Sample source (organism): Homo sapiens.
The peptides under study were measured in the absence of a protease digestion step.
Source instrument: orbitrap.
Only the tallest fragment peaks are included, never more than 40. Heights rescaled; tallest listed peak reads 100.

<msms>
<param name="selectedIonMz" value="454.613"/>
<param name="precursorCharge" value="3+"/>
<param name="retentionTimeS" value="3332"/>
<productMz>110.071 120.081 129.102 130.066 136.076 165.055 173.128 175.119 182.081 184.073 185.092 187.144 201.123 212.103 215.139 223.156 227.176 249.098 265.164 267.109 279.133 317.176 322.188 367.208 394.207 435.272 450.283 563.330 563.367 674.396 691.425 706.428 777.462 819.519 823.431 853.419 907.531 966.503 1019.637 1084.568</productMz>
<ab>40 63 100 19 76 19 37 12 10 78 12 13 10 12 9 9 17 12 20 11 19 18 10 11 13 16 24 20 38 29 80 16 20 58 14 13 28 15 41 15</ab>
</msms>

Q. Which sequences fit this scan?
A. QTLSLKQLFRK
Posterior probability: 99%

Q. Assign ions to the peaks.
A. [(129.102, "y(1)-18"), (691.425, "y(5)"), (120.081, "Imm-F"), (819.519, "y(6)"), (1019.637, "y(8)"), (563.367, "y(4)"), (674.396, "y(5)-17"), (450.283, "y(3)"), (212.103, "b(2)-18")]

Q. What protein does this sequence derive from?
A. Structural maintenance of chromosomes protein 3 (SMC3, Q9UQE7), residues 958 to 968.

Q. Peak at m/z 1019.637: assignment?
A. The annotation at m/z 1019.637 is y(8), which stands for the last 8 residues (SLKQLFRK), charge 1+.

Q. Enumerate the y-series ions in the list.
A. y3, y4, y5, y6 and y8.